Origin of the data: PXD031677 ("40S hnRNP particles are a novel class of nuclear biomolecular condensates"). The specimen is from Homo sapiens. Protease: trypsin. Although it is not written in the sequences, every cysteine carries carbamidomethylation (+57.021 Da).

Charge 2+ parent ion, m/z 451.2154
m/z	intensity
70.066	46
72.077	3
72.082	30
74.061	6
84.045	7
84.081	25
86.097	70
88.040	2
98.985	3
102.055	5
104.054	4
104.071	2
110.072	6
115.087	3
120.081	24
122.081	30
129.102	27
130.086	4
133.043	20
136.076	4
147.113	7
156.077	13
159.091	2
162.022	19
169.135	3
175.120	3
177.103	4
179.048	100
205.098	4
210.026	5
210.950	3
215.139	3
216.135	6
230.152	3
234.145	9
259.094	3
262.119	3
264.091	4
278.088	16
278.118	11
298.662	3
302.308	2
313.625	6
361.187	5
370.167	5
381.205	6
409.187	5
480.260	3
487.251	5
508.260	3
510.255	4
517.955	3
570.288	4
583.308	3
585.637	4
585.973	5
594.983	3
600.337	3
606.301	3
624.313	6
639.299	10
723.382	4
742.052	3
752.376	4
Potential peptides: no confident match
Measured neutral mass: 900.416 Da